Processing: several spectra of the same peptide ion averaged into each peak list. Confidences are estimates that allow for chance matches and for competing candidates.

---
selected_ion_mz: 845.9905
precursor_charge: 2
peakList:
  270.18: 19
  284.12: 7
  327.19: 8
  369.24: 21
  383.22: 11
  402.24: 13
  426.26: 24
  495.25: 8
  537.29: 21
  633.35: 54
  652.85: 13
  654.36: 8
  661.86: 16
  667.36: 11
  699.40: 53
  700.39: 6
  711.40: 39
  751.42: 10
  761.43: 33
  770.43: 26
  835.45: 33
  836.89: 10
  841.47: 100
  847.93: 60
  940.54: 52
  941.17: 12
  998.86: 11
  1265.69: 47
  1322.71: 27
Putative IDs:
* AVVVGPEVVAAPTVTGPK, 90%
Formula: C77H131N19O23 | Theoretical neutral mass: 1689.9665 Da | Backbone bonds with an ion: 7 of 17 | Stretches of unproven order: A1-V3, P6-V8, P12-K18
Annotation: [(841.47, "y9+"), (633.35, "y13++"), (699.40, "y7+"), (940.54, "y10+"), (1265.69, "y13+"), (711.40, "y15++"), (1322.71, "y14+"), (770.43, "y8+"), (426.26, "b5+"), (369.24, "b4+"), (270.18, "b3+"), (661.86, "y14++"), (652.85, "y14-H2O++"), (751.42, "b8+"), (284.12, "int GPE")]

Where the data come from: The sample under study is from Zea mays. Fragmentation by CID.